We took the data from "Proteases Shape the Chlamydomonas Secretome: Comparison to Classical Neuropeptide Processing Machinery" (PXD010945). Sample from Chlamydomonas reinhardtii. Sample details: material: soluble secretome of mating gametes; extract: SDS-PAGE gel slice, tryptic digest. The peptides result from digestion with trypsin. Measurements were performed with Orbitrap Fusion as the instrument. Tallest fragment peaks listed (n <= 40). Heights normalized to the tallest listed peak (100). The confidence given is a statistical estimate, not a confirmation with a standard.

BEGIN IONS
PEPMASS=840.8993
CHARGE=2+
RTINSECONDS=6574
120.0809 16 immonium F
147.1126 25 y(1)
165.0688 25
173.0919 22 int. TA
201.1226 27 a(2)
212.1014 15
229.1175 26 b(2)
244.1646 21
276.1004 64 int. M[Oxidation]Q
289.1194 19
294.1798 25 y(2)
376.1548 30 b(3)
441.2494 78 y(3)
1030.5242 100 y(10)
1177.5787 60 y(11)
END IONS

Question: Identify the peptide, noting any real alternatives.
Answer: DIM[Oxidation]QFGSSSTAVFFK
Confidence: confident
Competing matches: nothing close

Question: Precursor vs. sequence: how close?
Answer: With a calculated m/z of 840.9005, the error comes to -1.5 ppm.

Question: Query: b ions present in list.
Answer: b2 and b3.

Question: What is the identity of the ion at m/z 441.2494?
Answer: Ion y(3) is the peak at m/z 441.2494: the last 3 residues (FFK), charge 1+.

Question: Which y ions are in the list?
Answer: y1, y2, y3, y10 and y11.